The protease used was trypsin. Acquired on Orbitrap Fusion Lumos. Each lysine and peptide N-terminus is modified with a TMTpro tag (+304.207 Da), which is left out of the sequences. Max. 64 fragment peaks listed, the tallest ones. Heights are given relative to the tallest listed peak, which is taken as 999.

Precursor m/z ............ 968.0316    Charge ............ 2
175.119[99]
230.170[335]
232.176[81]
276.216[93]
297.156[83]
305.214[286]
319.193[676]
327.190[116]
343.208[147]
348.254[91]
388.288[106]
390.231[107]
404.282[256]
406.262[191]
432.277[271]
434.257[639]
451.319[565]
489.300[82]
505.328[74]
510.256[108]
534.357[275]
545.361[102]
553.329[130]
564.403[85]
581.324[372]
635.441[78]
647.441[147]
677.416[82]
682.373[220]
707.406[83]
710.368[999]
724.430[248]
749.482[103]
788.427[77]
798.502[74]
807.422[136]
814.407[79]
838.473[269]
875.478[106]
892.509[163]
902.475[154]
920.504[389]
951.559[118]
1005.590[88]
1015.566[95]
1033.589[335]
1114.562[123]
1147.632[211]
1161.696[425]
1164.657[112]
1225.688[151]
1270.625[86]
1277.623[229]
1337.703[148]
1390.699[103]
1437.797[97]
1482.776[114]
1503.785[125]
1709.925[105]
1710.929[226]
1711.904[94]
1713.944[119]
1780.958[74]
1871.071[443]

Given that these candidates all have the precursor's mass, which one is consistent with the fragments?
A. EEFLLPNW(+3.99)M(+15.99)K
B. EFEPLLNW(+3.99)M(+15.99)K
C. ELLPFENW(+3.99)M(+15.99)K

Candidate B.

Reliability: very likely
Fragment matches: 451.32 = y(1)+; 788.43 = y(3)+; 902.48 = y(4)+; 1015.57 = y(5)+; 1225.69 = y(7)+; 434.26 = b(1)+; 581.32 = b(2)+; 710.37 = b(3)+; 807.42 = b(4)+; 920.50 = b(5)+; 1033.59 = b(6)+; 1147.63 = b(7)+; 1337.70 = b(8)+; 534.36 = y(2)-CH4SO+; 724.43 = y(3)-CH4SO+; 838.47 = y(4)-CH4SO+; 951.56 = y(5)-CH4SO+; 1161.70 = y(7)-CH4SO+; 1437.80 = y(9)-CH4SO+; 406.26 = a(1)+; 553.33 = a(2)+; 682.37 = a(3)+; 892.51 = a(5)+; 1005.59 = a(6)+; 305.21 = tag ion